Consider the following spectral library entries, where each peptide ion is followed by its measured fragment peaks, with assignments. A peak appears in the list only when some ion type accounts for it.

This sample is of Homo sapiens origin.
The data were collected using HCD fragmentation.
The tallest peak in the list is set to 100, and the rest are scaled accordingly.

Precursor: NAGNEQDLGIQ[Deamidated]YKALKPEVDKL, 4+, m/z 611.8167
169.061 4 b2-NH3
186.087 33 b2
226.082 6 b3-NH3
243.109 5 b3
357.152 6 b4
357.213 4 y3-H2O
469.168 6 b5-NH3
486.195 11 b5
572.661 4 y15+++
707.888 17 y12-H2O++
708.381 39 y12-NH3++
711.269 5 b7-H2O
712.252 10 b7-NH3
716.893 40 y12++
729.280 38 b7
773.435 20 y13++
793.433 5 y14-NH3++
801.946 100 y14++
828.482 13 y7
858.488 24 y15++
882.358 10 b9-NH3
899.386 6 b9
916.002 33 y16++
971.520 10 y17-NH3++
980.031 10 y17++
1035.547 4 b19++
1044.550 5 y18++
1432.779 3 y12
Certainty: 0.90

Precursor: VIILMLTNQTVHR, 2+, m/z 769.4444
101.071 5 Imm-Q
104.053 1 Imm-M
110.071 9 Imm-H
175.118 26 y1
185.164 60 a2
187.144 1 int(LT-CO)
197.127 2 int(LT-H2O)
199.180 15 int(II-CO)
201.122 1 int(TV)
213.159 100 b2
215.138 1 int(LT)
217.136 7 int(LM-CO)
227.174 23 int(II)
245.131 11 int(LM)
295.149 3 y2-NH3
312.177 16 y2
326.242 62 b3
340.258 8 int(IIL)
346.179 1 int(MLT)
358.214 10 int(ILM)
411.246 8 y3
411.330 6 a4
439.326 18 b4
471.301 5 int(IILM)
475.758 1 y8-H2O++
484.766 4 y8++
512.292 9 y4
541.280 2 y9-H2O++
542.373 3 a5
550.287 6 y9++
570.368 9 b5
598.317 1 y10-NH3++
606.830 5 y10++
640.352 7 y5
663.367 7 y11++
737.365 3 y6-NH3
754.391 25 y6
838.408 4 y7-NH3
855.439 57 y7
951.495 6 y8-NH3
968.524 53 y8
1082.540 7 y9-NH3
1099.563 55 y9
1195.628 6 y10-NH3
1212.648 34 y10
1325.729 18 y11
Certainty: 0.99

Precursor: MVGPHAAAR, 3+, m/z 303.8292
110.071 36 Imm-H
112.087 2 Imm-R-NH3
115.086 5 int(AA-CO)
127.087 20 int(GP-CO)
129.102 29 int(VG-CO)
143.081 3 int(AA)
155.081 6 int(GP)
157.097 2 int(VG)
158.092 8 y1-NH3
175.119 38 y1
181.108 4 int(HA-CO)
203.121 30 a2
207.124 8 int(PH-CO)
209.103 9 int(HA)
214.119 2 int(AAA)
229.129 10 y2-NH3
235.119 10 int(PH)
246.156 7 y2
263.148 60 y5++
280.141 2 int(HAA)
292.140 12 int(GPH)
300.166 4 y3-NH3
306.157 2 int(PHA)
311.674 21 y6++
317.193 34 y3
340.185 34 y7++
351.178 2 int(HAAA)
363.178 3 int(GPHA)
371.203 4 y4-NH3
388.230 100 y4
389.719 5 y8++
508.262 5 y5-NH3
525.289 53 y5
622.341 8 y6
679.362 7 y7
Certainty: 0.99

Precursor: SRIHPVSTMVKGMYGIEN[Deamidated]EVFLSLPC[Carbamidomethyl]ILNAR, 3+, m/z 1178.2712
246.156 4 y2
360.199 4 y3
473.283 11 y4
843.452 100 y7
956.535 26 y8
1043.566 56 y9
1044.571 58 y9 isotope
1055.049 5 y18++
1055.547 10 y18++ isotope
1156.653 31 y10
1219.655 13 b11-NH3
1303.717 53 y11
1402.802 19 y12
1531.820 10 y13
1532.836 17 y13 isotope
1870.971 17 y16-H2O
1888.986 5 y16
1946.010 19 y17
Certainty: 0.98

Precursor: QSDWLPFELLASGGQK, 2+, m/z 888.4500
120.080 8 Imm-F
129.102 5 y1-H2O
147.112 2 y1
159.091 38 Imm-W
198.085 8 b2-H2O
199.070 7 b2-NH3
216.097 11 b2
217.132 12 int(PF-CO)
245.127 6 int(PF)
249.121 2 int(FE-CO)
258.144 5 y2-NH3
272.175 5 int(WL-CO)
274.116 2 int(DW-CO)
277.118 2 int(FE)
300.166 3 int(WL)
302.112 9 int(DW)
313.113 22 b3-H2O
314.095 2 b3-NH3
329.179 2 int(LASG)
331.122 19 b3
371.130 6 int(SDW-H2O)
374.168 10 int(PFE)
389.143 14 int(SDW)
389.212 8 y4
476.243 26 y5
487.251 9 int(LPFE)
489.205 6 a4
499.189 14 b4-H2O
500.174 17 b4-NH3
502.227 7 int(SDWL)
517.203 7 b4
547.281 22 y6
573.807 2 y11++
600.334 5 int(PFELL)
602.292 1 a5
612.277 10 b5-H2O
613.267 7 b5-NH3
630.289 6 b5
660.364 10 y7
671.375 5 int(PFELLA)
773.444 13 y8
879.943 2 prec-NH3++
902.481 9 y9
1049.554 4 y10
1129.589 4 y11-NH3
1146.609 100 y11
1259.685 7 y12
1445.787 2 y13
Certainty: 0.99